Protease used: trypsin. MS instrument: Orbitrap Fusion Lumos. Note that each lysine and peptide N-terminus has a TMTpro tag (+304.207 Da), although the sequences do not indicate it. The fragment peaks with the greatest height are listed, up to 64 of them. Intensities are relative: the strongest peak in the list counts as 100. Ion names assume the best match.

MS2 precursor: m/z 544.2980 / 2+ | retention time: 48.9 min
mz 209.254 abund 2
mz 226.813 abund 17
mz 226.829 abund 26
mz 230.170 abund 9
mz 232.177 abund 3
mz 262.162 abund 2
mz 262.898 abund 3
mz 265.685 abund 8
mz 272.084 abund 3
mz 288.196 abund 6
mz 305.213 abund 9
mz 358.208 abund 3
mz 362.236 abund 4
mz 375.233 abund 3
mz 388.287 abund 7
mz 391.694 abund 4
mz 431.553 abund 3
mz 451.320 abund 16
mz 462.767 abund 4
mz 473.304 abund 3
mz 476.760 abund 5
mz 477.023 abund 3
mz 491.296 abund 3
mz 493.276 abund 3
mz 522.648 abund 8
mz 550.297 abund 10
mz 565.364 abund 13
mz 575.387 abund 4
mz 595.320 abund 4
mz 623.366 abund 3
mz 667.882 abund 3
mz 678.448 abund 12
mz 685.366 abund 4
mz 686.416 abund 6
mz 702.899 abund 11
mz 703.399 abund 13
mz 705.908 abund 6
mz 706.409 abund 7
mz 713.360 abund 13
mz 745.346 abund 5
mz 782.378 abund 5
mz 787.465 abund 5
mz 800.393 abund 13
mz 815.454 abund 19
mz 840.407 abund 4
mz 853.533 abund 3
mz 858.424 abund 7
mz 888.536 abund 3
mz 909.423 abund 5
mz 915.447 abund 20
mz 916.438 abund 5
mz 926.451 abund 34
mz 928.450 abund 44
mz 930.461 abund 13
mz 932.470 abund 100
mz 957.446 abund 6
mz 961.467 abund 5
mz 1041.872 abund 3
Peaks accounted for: 375.233 = y(3); 595.320 = y(5); 362.236 = b(1); 493.276 = b(2); 550.297 = b(3); 713.360 = b(4); 800.393 = b(5); 358.208 = y(3)-NH3; 782.378 = b(5)-H2O; 685.366 = a(4); 305.213 = whole tag
Proposed peptides: {"GMGYSLR": "very likely"}
PTMs: only the fixed ones | Calculated monoisotopic mass: 1086.5817 Da | Matched intensity: 13% | Bonds covered: 5 of 6 | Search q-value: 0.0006 | Stretches of unproven order: L6-R7